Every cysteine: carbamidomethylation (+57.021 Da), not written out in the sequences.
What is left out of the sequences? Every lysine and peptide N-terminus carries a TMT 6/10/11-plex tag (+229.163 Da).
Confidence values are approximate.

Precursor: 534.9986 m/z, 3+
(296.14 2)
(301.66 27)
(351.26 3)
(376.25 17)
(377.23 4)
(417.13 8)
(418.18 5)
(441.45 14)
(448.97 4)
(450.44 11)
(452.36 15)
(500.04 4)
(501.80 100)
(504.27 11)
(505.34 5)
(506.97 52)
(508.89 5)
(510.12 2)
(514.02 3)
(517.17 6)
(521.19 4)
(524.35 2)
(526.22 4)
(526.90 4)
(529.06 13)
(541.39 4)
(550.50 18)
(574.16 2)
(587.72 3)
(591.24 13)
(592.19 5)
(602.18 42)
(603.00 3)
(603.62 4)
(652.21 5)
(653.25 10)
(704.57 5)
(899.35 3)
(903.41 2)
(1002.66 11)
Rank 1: NDIITIISQK 90%
Mods: only the fixed ones | Molecular formula: C66[13C]8H129N15[15N]2O21 | Theoretical neutral mass: 1601.9758 Da | Share of listed intensity explained: 39% | Bond coverage: 4 of 9 | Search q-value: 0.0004 | Protein: Small G protein signaling modulator 3 (Sgsm3, Q8VCZ6) | Protein's organism: Mus musculus
Matched peaks:
506.97: b7++
550.50: b8++
376.25: y1
441.45: b6-H2O++
591.24: y3
529.06: precursor-H2O+++
504.27: y2
450.44: b6++
704.57: y4
592.19: y3 13C
505.34: y2 13C
377.23: y1 13C
541.39: b8-H2O++
899.35: b6
296.14: y3++

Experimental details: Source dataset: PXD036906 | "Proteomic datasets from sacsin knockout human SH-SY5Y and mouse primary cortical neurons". The origin of the sample is Mus musculus. The proteins were cleaved with trypsin. The technique used to fragment the peptides was CID. Low-resolution MS/MS; allow 0.5 m/z on fragment masses.